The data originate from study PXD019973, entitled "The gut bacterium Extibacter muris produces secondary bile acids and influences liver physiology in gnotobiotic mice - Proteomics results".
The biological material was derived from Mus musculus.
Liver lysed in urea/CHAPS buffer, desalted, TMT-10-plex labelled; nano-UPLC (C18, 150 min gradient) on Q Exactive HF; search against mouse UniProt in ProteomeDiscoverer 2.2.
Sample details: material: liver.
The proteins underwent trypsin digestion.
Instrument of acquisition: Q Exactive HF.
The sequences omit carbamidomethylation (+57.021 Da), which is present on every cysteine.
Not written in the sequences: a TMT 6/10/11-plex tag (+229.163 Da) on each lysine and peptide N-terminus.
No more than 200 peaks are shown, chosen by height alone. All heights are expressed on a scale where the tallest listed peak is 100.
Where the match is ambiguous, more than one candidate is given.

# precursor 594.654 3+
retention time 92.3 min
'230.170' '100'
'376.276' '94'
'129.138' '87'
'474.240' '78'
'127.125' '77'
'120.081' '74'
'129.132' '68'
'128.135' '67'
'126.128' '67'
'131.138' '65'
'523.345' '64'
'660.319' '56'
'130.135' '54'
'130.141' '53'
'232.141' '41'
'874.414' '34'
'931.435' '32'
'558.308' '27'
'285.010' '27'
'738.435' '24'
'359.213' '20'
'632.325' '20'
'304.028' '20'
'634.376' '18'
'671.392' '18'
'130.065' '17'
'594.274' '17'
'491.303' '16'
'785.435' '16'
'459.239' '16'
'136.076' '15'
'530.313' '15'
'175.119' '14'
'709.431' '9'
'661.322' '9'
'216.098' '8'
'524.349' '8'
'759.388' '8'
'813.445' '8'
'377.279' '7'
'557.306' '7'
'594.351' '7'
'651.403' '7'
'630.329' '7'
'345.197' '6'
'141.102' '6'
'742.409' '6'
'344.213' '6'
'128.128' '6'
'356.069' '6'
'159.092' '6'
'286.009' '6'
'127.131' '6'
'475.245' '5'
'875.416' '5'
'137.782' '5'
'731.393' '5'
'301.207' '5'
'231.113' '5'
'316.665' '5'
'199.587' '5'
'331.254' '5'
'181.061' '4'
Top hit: EDWVDGISQFK
Match probability: 99%
Mods: only the fixed ones
Molecular formula: C76[13C]8H126N16[15N]2O24
Monoisotopic mass: 1780.9401 Da
Explained intensity: 77%
Backbone bonds with an ion: 10 of 10
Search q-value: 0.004
Protein's organism: Mus musculus
Peptide ends: one end was not made by the enzyme
Order not shown by the fragments: none
Assigned peaks: 120.081 [immonium F], 126.128 [reporter ion], 127.125 [reporter ion], 127.131 [reporter ion], 128.128 [reporter ion], 128.135 [reporter ion], 129.132 [reporter ion], 129.138 [reporter ion], 130.135 [reporter ion], 130.141 [reporter ion], 131.138 [reporter ion], 159.092 [immonium W], 216.098 [SQ internal], 230.170 [intact tag], 359.213 [b1], 376.276 [y1], 377.279 [y1+i], 474.240 [b2], 475.245 [b2+i], 523.345 [y2], 524.349 [y2+i], 632.325 [a3], 634.376 [y3-NH3], 651.403 [y3], 660.319 [b3], 661.322 [b3+i], 731.393 [a4], 738.435 [y4], 759.388 [b4], 874.414 [b5], 875.416 [b5+i], 931.435 [b6]